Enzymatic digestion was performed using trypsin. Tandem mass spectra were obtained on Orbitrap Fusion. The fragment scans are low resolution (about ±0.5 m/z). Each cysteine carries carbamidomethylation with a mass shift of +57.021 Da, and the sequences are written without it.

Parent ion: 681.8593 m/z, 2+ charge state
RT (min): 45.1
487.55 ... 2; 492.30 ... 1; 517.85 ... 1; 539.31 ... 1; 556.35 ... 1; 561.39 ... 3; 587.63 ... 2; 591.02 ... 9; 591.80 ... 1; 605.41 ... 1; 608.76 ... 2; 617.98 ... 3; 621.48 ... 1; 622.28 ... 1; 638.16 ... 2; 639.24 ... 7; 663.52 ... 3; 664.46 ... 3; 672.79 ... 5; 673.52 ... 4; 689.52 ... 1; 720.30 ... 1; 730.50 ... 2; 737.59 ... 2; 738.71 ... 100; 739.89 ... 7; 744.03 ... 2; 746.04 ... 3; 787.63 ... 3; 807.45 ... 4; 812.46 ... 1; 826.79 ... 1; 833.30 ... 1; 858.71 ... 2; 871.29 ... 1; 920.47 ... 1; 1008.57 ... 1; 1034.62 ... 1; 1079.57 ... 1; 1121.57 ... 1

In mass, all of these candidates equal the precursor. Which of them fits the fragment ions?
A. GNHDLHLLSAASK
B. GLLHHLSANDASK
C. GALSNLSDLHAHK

GALSNLSDLHAHK, choice C. b and y ion matches: 4 for A, 3 for B and 15 for C.

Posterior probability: 0.99
Annotation: 672.79: precursor-H2O++ | 807.45: y7+ | 617.98: y11++ | 561.39: y10++